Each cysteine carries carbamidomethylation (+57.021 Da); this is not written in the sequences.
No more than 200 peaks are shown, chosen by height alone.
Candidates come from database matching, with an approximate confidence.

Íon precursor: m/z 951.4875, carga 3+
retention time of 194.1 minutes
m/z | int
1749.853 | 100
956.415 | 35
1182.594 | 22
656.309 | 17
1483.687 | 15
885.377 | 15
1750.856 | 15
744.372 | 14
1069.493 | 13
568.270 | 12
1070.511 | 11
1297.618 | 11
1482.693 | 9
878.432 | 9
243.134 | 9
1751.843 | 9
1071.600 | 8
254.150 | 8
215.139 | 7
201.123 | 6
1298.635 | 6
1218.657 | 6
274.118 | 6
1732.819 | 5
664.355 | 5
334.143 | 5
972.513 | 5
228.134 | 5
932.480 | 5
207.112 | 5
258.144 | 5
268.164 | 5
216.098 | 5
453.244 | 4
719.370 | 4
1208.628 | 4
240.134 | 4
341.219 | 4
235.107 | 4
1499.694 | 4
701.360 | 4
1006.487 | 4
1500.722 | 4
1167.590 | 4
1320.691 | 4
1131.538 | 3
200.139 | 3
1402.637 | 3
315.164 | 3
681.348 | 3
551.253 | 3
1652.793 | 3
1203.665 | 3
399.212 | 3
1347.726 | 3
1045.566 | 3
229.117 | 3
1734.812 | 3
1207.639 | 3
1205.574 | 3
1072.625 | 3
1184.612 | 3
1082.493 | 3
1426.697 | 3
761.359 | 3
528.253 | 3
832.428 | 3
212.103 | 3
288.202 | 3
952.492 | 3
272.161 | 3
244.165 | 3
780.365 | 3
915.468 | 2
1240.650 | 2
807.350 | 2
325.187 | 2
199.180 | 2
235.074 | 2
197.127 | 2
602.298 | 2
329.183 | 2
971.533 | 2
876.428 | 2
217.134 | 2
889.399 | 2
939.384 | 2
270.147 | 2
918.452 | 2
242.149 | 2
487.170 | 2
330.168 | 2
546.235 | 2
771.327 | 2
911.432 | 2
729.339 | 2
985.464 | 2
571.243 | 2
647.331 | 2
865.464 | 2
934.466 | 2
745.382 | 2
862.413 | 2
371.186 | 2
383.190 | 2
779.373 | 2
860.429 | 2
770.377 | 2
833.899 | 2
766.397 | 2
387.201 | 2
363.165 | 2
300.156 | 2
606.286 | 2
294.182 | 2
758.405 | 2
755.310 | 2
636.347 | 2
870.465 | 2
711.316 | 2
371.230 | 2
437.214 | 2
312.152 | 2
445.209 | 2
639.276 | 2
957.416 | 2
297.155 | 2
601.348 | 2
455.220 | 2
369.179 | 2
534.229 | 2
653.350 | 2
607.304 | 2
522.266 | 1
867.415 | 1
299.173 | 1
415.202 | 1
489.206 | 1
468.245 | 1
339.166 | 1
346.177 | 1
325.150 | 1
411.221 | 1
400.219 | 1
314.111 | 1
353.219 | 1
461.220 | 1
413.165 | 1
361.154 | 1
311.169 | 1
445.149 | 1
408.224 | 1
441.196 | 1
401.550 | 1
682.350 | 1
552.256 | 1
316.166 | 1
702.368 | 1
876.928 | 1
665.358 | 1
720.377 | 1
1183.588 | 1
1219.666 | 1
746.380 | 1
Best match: IGSFSQVLSAIPGLGQDLLANDQESHR (0.99)
Modifications: none
Molecular formula: C123H198N36O42
Calculated monoisotopic mass: 2851.4464 Da
Source protein: Signal recognition particle 54 kDa protein (G4VKV4)
Protein's organism: Schistosoma mansoni
Interpreted peaks:
  200.14 int. QV-CO
  201.12 int. LS
  207.11 int. SF-CO
  216.10 int. SQ
  228.13 int. QV
  229.12 int. DL
  235.11 int. SF
  240.13 b_3-H2O
  254.15 int. LSA-H2O
  258.14 b_3
  268.16 int. IPG
  272.16 int. LSA
  297.16 int. SQV-H2O
  315.16 int. SQV
  316.17 int. SQV isotope
  325.19 int. PGLG
  341.22 int. QVL
  363.17 int. FSQ
  371.23 int. VLSA
  387.20 b_4-H2O
  399.21 y_3
  400.22 y_3 isotope
  453.24 int. PGLGQ
  528.25 y_4
  568.27 int. PGLGQD
  602.30 b_6-H2O
  639.28 y_5-NH3
  656.31 y_5
  701.36 b_7-H2O
  702.37 b_7-H2O isotope
  719.37 b_7
  720.38 b_7 isotope
  771.33 y_6
  885.38 y_7
  939.38 y_8-NH3
  956.42 y_8
  957.42 y_8 isotope
  972.51 b_10-H2O
  1069.49 y_9
  1182.59 y_10
  1183.59 y_10 isotope
  1240.65 b_13-NH3
  1297.62 y_11
  1482.69 y_13
  1483.69 y_13 isotope
  1652.79 y_15
  1732.82 y_16-NH3
  1749.85 y_16
  1750.86 y_16 isotope

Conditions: The analysed material came from Schistosoma mansoni. Experimental condition: material: male posterior third (back end); time: adult, 45 days after mouse infection; sex: male. Proteins were digested with trypsin.